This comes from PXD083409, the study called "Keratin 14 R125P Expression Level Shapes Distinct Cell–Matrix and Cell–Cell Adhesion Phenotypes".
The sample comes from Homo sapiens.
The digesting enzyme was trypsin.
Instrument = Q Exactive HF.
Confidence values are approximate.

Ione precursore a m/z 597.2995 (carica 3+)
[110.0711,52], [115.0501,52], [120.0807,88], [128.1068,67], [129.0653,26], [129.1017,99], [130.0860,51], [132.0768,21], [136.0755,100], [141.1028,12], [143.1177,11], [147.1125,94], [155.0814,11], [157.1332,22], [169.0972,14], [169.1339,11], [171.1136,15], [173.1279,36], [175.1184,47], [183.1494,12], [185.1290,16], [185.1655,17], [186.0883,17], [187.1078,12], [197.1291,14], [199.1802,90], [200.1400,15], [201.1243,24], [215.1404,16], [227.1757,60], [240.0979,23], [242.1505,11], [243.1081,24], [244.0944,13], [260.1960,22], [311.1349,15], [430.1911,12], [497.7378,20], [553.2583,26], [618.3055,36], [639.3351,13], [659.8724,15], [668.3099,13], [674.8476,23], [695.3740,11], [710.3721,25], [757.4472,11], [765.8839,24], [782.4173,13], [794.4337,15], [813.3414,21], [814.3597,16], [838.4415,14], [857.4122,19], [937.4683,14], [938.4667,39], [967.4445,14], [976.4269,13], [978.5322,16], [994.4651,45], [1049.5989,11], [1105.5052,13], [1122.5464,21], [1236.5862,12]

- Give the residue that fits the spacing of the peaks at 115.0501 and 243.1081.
  Spacing 128.0580 -> glutamine (Q), residue mass 128.0586.

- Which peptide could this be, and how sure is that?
  GGQQALLQHW(diox)SEYIK
P(correct): 90%
Close rivals: nothing close

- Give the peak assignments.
  147.1125 (y1), 260.1960 (y2), 639.3351 (y5), 857.4122 (y6), 994.4651 (y7), 497.7378 (y7^2+), 618.3055 (y9^2+), 674.8476 (y10^2+), 710.3721 (y11^2+), 115.0501 (b2), 243.1081 (b3), 129.1017 (y1-H2O), 130.0860 (y1-NH3), 1105.5052 (y8-NH3), 553.2583 (y8-NH3^2+), 765.8839 (y12-NH3^2+), 110.0711 (imm. H), 136.0755 (imm. Y)

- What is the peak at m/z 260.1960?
  m/z 260.1960 = y2; the last 2 residues (IK), charge 1+.